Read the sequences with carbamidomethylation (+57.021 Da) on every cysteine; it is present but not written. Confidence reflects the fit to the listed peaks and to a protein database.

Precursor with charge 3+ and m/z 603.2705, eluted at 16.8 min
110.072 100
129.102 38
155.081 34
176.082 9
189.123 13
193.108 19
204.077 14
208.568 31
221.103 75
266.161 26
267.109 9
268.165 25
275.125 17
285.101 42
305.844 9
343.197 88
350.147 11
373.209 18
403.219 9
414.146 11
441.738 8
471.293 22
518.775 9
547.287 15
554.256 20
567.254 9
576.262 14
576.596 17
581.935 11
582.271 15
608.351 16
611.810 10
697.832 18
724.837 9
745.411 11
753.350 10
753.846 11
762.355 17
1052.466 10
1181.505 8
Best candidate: M[Oxidation]HEGDEGPGHHHKPGLG 0.85 / MH[Oxidation]EGDEGPGHHHKPGLG 0.10
Positional isomers that this scan does not fully resolve.
Precursor error: +2.2 ppm
Cleavages seen: 12 of 16
Observed mass: 1806.790 Da
Peptide ends: one end was not made by the enzyme
Order not fixed by the main ion series: G4-D5, P8-G9, P14-G15, L16-G17
Peaks accounted for (first sequence): 110.072 [imm(H)]; 155.081 [internal GP]; 189.123 [y2]; 221.103 [b2-CH4SO]; 266.161 [internal HK]; 267.109 [internal HE]; 268.165 [internal PGL]; 275.125 [internal HH]; 285.101 [b2]; 343.197 [y4]; 350.147 [b3-CH4SO]; 373.209 [y7++]; 403.219 [internal HHK]; 414.146 [b3]; 441.738 [y8++]; 471.293 [y5]; 518.775 [y10++]; 547.287 [y11++]; 554.256 [y16+++]; 581.935 [prec-CH4SO+++]; 582.271 [prec-CH4SO+++ M+1]; 608.351 [y6]; 611.810 [y12++]; 697.832 [y14++]; 745.411 [y7]; 753.350 [y15-H2O++]; 753.846 [y15-NH3++]; 762.355 [y15++]

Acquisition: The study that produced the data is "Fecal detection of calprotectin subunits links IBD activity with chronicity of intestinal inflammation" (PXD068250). Source organism: Homo sapiens. The peptides come from proteins digested with trypsin. For these measurements the instrument was Orbitrap Eclipse and fragmentation was done by HCD.